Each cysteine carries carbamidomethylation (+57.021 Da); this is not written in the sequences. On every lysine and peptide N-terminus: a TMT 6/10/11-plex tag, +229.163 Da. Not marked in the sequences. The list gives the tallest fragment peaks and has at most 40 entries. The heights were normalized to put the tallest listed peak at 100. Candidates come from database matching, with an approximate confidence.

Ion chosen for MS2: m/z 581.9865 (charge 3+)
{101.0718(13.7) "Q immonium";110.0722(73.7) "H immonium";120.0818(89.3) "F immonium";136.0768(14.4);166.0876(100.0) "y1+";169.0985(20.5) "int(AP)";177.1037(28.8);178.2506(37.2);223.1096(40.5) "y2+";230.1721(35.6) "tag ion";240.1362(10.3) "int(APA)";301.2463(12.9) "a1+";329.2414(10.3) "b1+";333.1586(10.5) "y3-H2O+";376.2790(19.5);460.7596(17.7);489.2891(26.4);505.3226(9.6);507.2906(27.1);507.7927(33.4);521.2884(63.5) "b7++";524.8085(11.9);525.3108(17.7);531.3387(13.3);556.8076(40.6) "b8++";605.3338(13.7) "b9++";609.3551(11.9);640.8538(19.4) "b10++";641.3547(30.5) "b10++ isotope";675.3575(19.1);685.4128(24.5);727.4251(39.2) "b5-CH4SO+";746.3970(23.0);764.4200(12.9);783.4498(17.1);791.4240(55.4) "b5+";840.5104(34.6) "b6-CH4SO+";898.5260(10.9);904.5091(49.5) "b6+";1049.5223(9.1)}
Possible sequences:
1) VVTM[+15.9949]DLHAPAIQGF (0.99)
Elemental formula: C76[13C]4H127N18[15N]O22S; Theoretical neutral mass: 1742.9228 Da; Precursor error: +8.5 ppm; Bonds covered: 9 of 13; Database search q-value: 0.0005; Protein: Ribose-phosphate pyrophosphokinase (prs, B8FY56); Position in protein: 126-139; Taxon: Desulfitobacterium hafniense; Observed mass: 1742.938 Da; Order taken from the database: V2-D5, I11-Q12

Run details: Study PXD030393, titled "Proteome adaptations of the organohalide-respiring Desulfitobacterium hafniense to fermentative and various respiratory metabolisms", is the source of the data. Sample: Desulfitobacterium hafniense DCB-2. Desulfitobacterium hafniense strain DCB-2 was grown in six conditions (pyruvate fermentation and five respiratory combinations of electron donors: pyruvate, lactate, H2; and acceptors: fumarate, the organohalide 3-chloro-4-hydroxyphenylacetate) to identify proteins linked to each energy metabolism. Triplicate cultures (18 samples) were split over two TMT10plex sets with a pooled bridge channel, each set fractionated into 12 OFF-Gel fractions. Sample details: strain: DCB-2; material: cells; extract: OFF-Gel peptide fraction; fraction: 04. Enzyme used for proteolysis: trypsin. The instrument in this experiment was Orbitrap Fusion Lumos; ions were fragmented by HCD.